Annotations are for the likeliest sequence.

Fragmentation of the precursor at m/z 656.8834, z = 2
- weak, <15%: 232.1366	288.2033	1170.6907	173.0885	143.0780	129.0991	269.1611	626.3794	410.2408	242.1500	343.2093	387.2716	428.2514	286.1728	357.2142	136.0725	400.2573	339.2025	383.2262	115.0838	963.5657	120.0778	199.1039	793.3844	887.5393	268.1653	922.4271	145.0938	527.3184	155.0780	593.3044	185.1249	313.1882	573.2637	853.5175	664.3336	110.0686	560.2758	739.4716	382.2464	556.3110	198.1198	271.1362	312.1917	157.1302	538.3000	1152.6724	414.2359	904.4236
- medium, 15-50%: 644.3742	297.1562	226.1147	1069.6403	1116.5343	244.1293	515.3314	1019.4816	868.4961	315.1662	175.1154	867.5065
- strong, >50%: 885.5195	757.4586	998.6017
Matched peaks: [(288.2033, "y2"), (387.2716, "y3"), (515.3314, "y4"), (644.3742, "y5"), (757.4586, "y6"), (885.5195, "y7"), (998.6017, "y8"), (1069.6403, "y9"), (1170.6907, "y10"), (244.1293, "b3"), (315.1662, "b4"), (428.2514, "b5"), (556.3110, "b6"), (867.5065, "y7-H2O"), (868.4961, "y7-NH3"), (1152.6724, "y10-H2O"), (297.1562, "b4-H2O"), (410.2408, "b5-H2O"), (538.3000, "b6-H2O"), (400.2573, "a5"), (242.1500, "internal LQ"), (313.1882, "internal ALQ"), (357.2142, "internal ATAL"), (414.2359, "internal TALQ")]
Matches:
  AATALQLEQVLR (prob. 0.99)
Explained intensity: 65% | Bonds covered: 9 of 11 | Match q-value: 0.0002 | Species: Enterobacter cloacae | Residues whose order the peaks leave open: L11-R12

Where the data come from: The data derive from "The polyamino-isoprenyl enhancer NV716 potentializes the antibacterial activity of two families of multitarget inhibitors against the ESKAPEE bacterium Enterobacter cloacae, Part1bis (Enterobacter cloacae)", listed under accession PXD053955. Source species: Enterobacter cloacae. Sample conditions: strain: ATCC 23355; material: cell lysate; extract: streptavidin enrichment of click-labelled proteins. enzyme=trypsin. Analysis was carried out on Q Exactive Plus. Charge deconvolution was applied to those fragments whose charge was readable.